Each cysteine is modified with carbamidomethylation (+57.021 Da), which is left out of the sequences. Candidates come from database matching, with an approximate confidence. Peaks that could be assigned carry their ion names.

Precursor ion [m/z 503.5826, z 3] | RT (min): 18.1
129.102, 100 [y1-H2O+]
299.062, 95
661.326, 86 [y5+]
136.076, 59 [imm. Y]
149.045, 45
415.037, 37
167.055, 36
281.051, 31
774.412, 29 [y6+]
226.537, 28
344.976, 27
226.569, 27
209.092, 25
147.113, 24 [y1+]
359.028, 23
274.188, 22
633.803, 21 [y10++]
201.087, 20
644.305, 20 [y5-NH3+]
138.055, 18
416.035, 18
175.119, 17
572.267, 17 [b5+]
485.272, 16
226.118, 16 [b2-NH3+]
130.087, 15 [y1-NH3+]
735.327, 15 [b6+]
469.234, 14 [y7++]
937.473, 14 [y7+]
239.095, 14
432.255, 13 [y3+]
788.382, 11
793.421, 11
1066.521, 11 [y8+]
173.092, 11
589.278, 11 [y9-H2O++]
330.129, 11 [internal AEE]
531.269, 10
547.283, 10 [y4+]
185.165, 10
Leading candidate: NKAEEYINDREK
ID confidence: 0.99
PTMs: none
Bonds covered: 8 of 11
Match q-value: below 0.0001
Measured neutral mass: 1507.726 Da
Order not fixed by the main ion series: N1-K2, A3-E4, R10-E11

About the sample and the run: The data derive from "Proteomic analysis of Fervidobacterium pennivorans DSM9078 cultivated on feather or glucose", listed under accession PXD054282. Organism(s): Fervidobacterium pennivorans DSM 9078. Experimental condition: strain: DSM 9078; genome: CP003260. The digest was prepared with trypsin. The peptides were measured on Orbitrap Exploris 480.